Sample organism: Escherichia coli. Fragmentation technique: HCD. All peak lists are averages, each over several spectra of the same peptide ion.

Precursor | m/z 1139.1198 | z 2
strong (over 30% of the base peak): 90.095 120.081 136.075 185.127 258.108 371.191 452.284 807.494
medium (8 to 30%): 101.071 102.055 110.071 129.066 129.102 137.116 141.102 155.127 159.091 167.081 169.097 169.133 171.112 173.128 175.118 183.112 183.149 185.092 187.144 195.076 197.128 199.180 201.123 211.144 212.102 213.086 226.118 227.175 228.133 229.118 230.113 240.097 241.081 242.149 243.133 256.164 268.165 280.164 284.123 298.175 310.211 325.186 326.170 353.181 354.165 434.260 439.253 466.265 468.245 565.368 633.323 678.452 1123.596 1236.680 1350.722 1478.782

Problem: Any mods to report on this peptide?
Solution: Yes, report a heavy SILAC label on R20.

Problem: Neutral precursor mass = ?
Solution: Applying (m/z − 1.00728) × 2 yields 2276.225 Da.

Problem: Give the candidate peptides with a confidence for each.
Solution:
1) QELLTTLQNLSNDELLPVAR[Label:13C(6)15N(4)] 99%

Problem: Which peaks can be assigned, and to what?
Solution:
* 101.071 = a1+
* 102.055 = imm(E)
* 169.133 = internal PV-CO
* 171.112 = internal VA
* 173.128 = internal LS-CO
* 183.112 = internal LS-H2O
* 183.149 = internal LP-CO
* 185.127 = y1+
* 197.128 = internal PV
* 199.180 = internal LL-CO
* 201.123 = internal LS
* 211.144 = internal LP
* 227.175 = internal LL
* 228.133 = internal NL
* 230.113 = a2+
* 240.097 = b2-H2O+
* 241.081 = b2-NH3+
* 242.149 = internal LQ
* 243.133 = internal EL
* 256.164 = y2+
* 258.108 = b2+
* 268.165 = internal PVA
* 310.211 = internal LPV
* 353.181 = b3-H2O+
* 354.165 = b3-NH3+
* 371.191 = b3+
* 452.284 = y4+
* 466.265 = b4-H2O+
* 565.368 = y5+
* 678.452 = y6+
* 807.494 = y7+
* 1123.596 = y10+
* 1236.680 = y11+
* 1350.722 = y12+
* 1478.782 = y13+

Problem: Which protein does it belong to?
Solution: Phosphoenolpyruvate carboxylase (ppc, P00864), residues 54 to 73.

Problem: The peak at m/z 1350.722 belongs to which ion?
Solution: The peak at m/z 1350.722 is assigned to y12+, which represents the last 12 residues (NLSNDELLPVAR), charge 1+.

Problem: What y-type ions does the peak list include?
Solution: y1, y2, y4, y5, y6, y7, y10, y11, y12 and y13.

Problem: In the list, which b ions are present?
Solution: b2 and b3.